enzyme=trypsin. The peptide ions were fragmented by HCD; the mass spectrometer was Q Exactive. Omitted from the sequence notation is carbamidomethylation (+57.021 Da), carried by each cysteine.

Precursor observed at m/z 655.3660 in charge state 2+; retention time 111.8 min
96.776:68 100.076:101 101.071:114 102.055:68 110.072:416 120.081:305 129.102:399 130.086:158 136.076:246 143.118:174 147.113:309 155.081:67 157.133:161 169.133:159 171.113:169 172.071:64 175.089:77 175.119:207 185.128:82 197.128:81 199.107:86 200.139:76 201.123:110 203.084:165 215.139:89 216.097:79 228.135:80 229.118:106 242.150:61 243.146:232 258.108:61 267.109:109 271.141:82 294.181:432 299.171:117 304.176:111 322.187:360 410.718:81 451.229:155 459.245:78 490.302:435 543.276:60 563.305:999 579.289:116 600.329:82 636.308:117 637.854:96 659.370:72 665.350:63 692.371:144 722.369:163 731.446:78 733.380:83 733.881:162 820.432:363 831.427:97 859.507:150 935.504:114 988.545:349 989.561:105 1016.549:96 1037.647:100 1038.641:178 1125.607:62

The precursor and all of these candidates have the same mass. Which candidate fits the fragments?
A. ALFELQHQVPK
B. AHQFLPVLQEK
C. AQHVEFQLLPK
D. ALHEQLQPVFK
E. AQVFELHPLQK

Candidate D.

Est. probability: 0.99
Fragment assignments:
Imm-Q	101.071
Imm-E	102.055
Imm-H	110.072
Imm-F	120.081
y1-H2O	129.102
y1-NH3	130.086
y1	147.113
a2	157.133
int. PV-CO	169.133
b2	185.128
int. PV	197.128
int. QL	242.150
int. EQ	258.108
int. HE	267.109
y2	294.181
b3-H2O	304.176
b3	322.187
b7++	410.718
b4	451.229
b8++	459.245
y4	490.302
y9++	563.305
b5	579.289
b6	692.371
y6	731.446
b7	820.432
y7	859.507
y8	988.545
b9	1016.549
y9	1125.607